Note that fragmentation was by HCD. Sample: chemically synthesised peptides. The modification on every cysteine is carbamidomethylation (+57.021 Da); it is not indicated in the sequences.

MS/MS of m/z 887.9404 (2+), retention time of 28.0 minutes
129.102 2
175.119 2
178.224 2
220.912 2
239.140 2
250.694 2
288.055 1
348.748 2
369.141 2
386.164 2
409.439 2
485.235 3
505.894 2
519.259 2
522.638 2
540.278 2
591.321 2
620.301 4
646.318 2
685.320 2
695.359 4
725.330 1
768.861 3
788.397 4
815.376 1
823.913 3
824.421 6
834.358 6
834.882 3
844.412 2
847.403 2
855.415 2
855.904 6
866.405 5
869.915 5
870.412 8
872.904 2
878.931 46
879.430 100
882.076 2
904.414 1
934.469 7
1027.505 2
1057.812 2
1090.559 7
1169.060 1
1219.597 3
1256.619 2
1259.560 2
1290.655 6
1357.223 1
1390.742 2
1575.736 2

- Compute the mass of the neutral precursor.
  Neutral mass: 1773.866 Da; formula: (m/z − 1.00728) × 2.

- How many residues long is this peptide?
  Residue count: 16.

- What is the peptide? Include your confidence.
  QAGEVAEGVWKTSQER
Conf.: firm, 99%

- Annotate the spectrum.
  175.119: y1 +R
519.259: y4 +SQE
620.301: y5 +T
934.469: y7 +WK
1090.559: y9 +GV
1219.597: y10 +E
1290.655: y11 +A
695.359: y12^2 +V
788.397: y14^2 +GE
823.913: y15^2 +A
386.164: b4
485.235: b5 +V
685.320: b7 +AE
1256.619: b12
369.141: b4-17
878.931: p-18^2
879.430: p-17^2

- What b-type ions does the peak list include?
  b4, b5, b7 and b12.

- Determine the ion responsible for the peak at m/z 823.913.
  The peak at m/z 823.913 is y15^2: the last 15 residues (AGEVAEGVWKTSQER), charge 2+.